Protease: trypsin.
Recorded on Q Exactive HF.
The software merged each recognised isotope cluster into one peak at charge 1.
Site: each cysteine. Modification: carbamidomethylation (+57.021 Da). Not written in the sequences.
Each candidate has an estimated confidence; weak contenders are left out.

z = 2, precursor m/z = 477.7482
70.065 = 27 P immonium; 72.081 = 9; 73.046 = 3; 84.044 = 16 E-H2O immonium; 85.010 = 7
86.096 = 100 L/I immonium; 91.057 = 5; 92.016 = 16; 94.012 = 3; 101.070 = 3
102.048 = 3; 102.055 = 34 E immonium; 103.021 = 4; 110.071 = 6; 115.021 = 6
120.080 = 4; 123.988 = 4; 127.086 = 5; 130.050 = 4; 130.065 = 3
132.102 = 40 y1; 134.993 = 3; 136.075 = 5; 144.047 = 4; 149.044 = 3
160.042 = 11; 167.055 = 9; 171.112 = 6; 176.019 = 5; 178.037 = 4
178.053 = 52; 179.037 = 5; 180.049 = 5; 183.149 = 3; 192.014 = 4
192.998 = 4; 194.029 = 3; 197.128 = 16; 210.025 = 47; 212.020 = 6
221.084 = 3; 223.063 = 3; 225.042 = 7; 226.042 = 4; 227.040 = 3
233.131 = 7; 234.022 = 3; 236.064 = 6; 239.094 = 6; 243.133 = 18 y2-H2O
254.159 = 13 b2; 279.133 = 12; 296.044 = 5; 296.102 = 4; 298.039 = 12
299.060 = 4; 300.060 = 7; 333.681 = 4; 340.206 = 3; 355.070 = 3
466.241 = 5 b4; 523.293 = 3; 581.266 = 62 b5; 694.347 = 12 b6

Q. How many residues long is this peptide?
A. 8 residues.

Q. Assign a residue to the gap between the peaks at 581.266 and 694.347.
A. The spacing comes out at 113.081. That corresponds to leucine or isoleucine (L/I), residue mass 113.084.

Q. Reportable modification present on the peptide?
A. The answer is no.

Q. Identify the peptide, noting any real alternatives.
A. PRPDDLEI (highly likely)

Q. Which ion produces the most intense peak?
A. m/z 86.096 is assigned as L/I immonium, that is, the immonium ion of leucine or isoleucine.

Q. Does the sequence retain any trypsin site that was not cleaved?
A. It has none.

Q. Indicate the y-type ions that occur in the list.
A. y1.